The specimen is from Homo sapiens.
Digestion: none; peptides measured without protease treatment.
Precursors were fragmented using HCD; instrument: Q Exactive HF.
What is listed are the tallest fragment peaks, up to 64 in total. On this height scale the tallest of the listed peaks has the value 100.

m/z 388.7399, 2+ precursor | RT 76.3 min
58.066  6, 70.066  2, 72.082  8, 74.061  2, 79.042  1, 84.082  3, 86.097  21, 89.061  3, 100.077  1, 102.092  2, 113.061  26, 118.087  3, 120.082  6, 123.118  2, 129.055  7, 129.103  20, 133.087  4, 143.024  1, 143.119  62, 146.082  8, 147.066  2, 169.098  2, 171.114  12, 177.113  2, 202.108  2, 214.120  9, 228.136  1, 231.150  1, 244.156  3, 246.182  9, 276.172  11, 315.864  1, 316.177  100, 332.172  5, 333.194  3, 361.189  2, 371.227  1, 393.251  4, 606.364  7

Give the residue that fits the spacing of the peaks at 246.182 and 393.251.
The gap equals 147.069 and corresponds to phenylalanine (F), which has a residue mass of 147.068.

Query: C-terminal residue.
It is valine (V).

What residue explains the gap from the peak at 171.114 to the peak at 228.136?
Difference 57.022, in line with glycine (G) (residue mass 57.021).

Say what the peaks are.
143.119 a2
86.097 L/I immonium
171.114 b2
214.120 internal GGV
246.182 y2
72.082 V immonium
606.364 y6
120.082 F immonium
393.251 y3
84.082 K-NH3 immonium
118.087 y1
361.189 internal GGVF
100.077 y1-H2O
228.136 b3

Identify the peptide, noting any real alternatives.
{"GLGGVFKV": "99%"}